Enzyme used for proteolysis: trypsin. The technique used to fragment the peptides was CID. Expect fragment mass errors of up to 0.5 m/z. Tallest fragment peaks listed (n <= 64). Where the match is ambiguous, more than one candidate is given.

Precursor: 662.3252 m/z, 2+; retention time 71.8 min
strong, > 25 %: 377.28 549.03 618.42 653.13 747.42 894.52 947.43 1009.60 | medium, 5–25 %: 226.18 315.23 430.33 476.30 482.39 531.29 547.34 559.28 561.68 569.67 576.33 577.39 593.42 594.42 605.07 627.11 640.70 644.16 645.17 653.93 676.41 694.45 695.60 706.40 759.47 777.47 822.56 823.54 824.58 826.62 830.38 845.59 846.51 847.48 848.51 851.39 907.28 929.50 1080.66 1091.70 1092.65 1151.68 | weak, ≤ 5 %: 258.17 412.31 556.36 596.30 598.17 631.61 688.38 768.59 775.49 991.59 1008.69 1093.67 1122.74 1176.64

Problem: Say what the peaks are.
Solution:
  377.28 y_3 +TEK
  476.30 y_4 +V
  547.34 y_5 +A
  618.42 y_6 +A
  747.42 y_7 +E
  894.52 y_8 +F
  1009.60 y_9 +D
  1080.66 y_10 +A
  1151.68 y_11 +A
  576.33 y_11(2+)
  627.11 y_12(2+) +T
  315.23 b_4
  430.33 b_5 +D
  577.39 b_6 +F
  706.40 b_7 +E
  777.47 b_8 +A
  848.51 b_9 +A
  947.43 b_10 +V
  258.17 y_2-H2O
  991.59 y_9-H2O
  226.18 b_3-H2O
  412.31 b_5-H2O
  559.28 b_6-H2O
  688.38 b_7-H2O
  759.47 b_8-H2O
  830.38 b_9-H2O
  929.50 b_10-H2O
  653.13 parent-H2O(2+)

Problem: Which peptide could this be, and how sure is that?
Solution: ATAADFEAAVTEK, confident, 99%

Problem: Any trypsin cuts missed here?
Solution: Zero.

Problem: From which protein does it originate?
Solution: Putative aminotransferase YugH (yugH, Q795M6), residues 150 to 162.